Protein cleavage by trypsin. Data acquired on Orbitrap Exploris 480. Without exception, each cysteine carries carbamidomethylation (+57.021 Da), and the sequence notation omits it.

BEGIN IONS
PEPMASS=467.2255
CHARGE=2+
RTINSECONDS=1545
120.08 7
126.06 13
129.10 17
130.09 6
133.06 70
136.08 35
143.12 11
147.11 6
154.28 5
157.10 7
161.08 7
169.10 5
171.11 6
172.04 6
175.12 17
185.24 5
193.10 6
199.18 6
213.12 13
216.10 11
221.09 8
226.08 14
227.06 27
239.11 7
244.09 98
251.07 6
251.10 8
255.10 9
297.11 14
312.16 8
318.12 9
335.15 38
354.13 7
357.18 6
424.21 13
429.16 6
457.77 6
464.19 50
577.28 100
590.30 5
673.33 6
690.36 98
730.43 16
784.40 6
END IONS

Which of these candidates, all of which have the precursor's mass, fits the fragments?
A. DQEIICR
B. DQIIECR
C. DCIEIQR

B, which is DQIIECR. Number of matched b and y ions: 4 for A, 7 for B and 1 for C.

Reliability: 0.99
Interpreted peaks: 175.12: y1, 216.10: a2, 226.08: b2-H2O, 227.06: b2-NH3, 244.09: b2, 318.12: y2-NH3, 335.15: y2, 357.18: b3, 464.19: y3, 577.28: y4, 673.33: y5-NH3, 690.36: y5